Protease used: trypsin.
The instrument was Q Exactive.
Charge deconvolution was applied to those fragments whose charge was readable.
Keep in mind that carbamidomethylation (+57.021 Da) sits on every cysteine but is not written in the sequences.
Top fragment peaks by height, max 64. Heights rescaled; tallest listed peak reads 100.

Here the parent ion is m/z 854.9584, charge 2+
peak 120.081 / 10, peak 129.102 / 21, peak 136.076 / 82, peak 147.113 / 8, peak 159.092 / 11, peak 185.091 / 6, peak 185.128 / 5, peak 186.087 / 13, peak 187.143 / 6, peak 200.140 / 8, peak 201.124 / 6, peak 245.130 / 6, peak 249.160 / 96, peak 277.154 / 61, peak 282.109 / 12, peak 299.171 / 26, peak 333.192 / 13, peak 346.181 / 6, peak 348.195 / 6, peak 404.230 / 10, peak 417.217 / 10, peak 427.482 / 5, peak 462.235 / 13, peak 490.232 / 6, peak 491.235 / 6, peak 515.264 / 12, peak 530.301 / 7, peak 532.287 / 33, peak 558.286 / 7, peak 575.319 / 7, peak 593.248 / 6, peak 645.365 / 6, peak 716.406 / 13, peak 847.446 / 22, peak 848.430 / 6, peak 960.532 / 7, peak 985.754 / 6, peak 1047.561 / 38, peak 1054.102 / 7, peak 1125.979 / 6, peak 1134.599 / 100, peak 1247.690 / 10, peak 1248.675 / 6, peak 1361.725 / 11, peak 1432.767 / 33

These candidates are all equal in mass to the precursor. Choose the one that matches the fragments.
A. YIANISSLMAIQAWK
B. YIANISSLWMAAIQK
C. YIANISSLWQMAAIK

Candidate A.

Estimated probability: 99%
Assignments: 129.102 = y1-18, 136.076 = immonium Y, 147.113 = y1, 159.092 = immonium W, 185.128 = internal IA, 186.087 = internal AN, 201.124 = internal IS, 245.130 = internal LM, 249.160 = a2, 277.154 = b2, 299.171 = internal IAN, 333.192 = y2, 348.195 = b3, 404.230 = y3, 462.235 = b4, 515.264 = y4-17, 532.287 = y4, 558.286 = b5-17, 575.319 = b5, 645.365 = y5, 716.406 = y6, 847.446 = y7, 960.532 = y8, 1047.561 = y9, 1134.599 = y10, 1247.690 = y11, 1361.725 = y12, 1432.767 = y13